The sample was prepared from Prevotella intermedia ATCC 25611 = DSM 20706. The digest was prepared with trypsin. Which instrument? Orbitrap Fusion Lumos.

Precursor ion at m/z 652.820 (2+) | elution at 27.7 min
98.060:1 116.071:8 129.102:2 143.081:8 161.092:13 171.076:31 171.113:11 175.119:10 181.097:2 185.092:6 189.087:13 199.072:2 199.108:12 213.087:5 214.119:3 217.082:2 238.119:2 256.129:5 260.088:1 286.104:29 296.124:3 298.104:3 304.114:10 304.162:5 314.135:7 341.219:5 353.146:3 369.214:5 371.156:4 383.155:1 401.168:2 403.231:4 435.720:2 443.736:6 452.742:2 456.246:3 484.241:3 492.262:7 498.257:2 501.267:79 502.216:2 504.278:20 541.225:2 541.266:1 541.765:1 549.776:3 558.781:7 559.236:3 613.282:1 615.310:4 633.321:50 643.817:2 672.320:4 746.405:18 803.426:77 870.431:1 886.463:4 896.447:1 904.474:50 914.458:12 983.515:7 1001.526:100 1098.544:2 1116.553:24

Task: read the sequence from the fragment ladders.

Charge 2+ and m/z 652.820 put the neutral mass of the precursor at 1303.625 Da.

y-ion ladder, read starting at the C-terminus, from H2O plus a proton (19.018):
y1 175.119: +156.101 = R
y2 304.162: +129.043 = E
y3 403.231: +99.069 = V
y4 504.278: +101.047 = T
y5 633.321: +129.043 = E
y6 746.405: +113.084 = L/I
y7 803.426: +57.021 = G
y8 904.474: +101.048 = T
y9 1001.526: +97.052 = P
y10 1116.553: +115.027 = D
Spacing between the final y ion and MH+: 188.08 = a gap (could be G + M, or S + T, in either order)

b series, read from the N-terminus, beginning at a proton (1.007):
b2 189.087: +188.080 = a gap (could be G + M, or S + T, in either order)
b3 304.114: +115.027 = D
b4 401.168: +97.054 = P
b5 502.216: +101.048 = T
b6 559.236: +57.020 = G
b7 672.320: +113.084 = L/I

Partial sequence: <188.080>DPTGLETVER. L = Leu or Ile.

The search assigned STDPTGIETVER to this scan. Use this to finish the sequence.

ST accounts for the 188.080 gap (calc. 188.080).
Whole peptide: calculated 1303.626 Da, measured 1303.625.

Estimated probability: 99%
Fragment ions: y(9) 1001.526, y(9)(2+) 501.267, y(7) 803.426, y(5) 633.321, y(8) 904.474, b(2)-18 171.076, b(3)-18 286.104, y(10) 1116.553, y(4) 504.278, y(6) 746.405, b(2) 189.087, a(2) 161.092, int(PT) 199.108, int(GI) 171.113, b(3) 304.114, y(1) 175.119, y(10)(2+) 558.781, int(TDP) 314.135, y(9)-18(2+) 492.262, y(9)-18 983.515, int(DP-28) 185.092, y(8)-18(2+) 443.736, y(2) 304.162, int(PTGI) 369.214, int(PTG) 256.129, int(DP) 213.087, y(5)-18 615.310, int(DPTG) 371.156, y(8)-18 886.463, y(3) 403.231, b(7) 672.320, b(6) 559.236, y(10)-18(2+) 549.776, int(TDP-18) 296.124, p-18(2+) 643.817, int(PTG-18) 238.119, int(PTGIE) 498.257, b(6)-18 541.225, int(TD) 217.082, int(PT-18) 181.097, b(4) 401.168, y(8)(2+) 452.742, b(5) 502.216, y(10)-18 1098.544, int(TD-18) 199.072, b(4)-18 383.155